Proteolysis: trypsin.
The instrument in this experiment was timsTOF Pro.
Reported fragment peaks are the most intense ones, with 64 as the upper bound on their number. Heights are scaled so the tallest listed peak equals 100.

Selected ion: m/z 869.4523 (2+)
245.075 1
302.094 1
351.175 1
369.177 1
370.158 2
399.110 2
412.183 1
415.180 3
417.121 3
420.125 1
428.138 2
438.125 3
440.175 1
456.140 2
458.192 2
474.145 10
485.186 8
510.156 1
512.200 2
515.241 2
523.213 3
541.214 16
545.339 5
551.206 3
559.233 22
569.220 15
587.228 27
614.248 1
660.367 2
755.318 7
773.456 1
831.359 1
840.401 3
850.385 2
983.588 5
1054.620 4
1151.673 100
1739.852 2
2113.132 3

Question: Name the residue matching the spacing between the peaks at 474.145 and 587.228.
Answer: Measured gap 113.083 versus residue mass 113.084: a match to leucine or isoleucine (L/I).

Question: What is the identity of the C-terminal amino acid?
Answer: Arginine, written R.

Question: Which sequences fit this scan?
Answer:
* GDEDGIPAIPIDISGIR (firm, 99%)

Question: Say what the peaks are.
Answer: {"245.075": "internal-DE", "302.094": "b3", "399.110": "b4-H2O", "415.180": "internal-EDGI", "417.121": "b4", "456.140": "b5-H2O", "474.145": "b5", "545.339": "y5", "559.233": "a6", "569.220": "b6-H2O", "587.228": "b6", "660.367": "y6", "755.318": "b8", "773.456": "y7", "850.385": "b9-H2O", "983.588": "y9", "1054.620": "y10", "1151.673": "y11"}

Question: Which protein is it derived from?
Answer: Plastin-2-like (LOC113052990, A0A6P6KPH2, Carassius auratus), residues 309 to 325.

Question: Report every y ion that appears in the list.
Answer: y5, y6, y7, y9, y10 and y11.